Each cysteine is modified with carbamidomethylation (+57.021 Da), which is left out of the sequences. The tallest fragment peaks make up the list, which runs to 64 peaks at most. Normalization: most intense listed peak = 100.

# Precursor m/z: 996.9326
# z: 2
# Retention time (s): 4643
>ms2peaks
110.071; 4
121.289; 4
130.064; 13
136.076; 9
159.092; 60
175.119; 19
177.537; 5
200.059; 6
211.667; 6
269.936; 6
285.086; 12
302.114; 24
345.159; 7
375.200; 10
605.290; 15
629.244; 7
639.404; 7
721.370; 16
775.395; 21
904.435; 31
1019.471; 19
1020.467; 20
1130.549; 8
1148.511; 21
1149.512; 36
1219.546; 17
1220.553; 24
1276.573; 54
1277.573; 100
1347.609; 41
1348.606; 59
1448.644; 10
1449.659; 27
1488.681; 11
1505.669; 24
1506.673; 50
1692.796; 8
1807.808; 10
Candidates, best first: {"WDWGTAGAEDEGLTEAER": "very strong, 99%"}
Modifications: none; Error: +0.5 ppm; Explained intensity: 58%; Bond coverage: 13 of 17; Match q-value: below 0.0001
Fragment matches: 159.092 is imm(W); 175.119 is y1; 302.114 is b2; 345.159 is WGT internal; 375.200 is y3; 605.290 is y5; 775.395 is y7; 904.435 is y8; 1019.471 is y9; 1020.467 is y9 M+1; 1148.511 is y10; 1219.546 is y11; 1220.553 is y11 M+1; 1276.573 is y12; 1347.609 is y13; 1348.606 is y13 M+1; 1448.644 is y14; 1505.669 is y15

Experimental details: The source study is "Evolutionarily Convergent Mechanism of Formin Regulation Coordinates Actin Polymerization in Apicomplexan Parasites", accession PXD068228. Source species: Toxoplasma gondii ME49. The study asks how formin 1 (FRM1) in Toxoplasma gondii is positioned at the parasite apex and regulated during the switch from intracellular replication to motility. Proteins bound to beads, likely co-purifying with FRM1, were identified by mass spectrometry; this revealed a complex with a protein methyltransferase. Conditions of this sample: strain: ME49; extract: in-gel tryptic digest. enzyme=trypsin. Data acquired on Orbitrap Eclipse.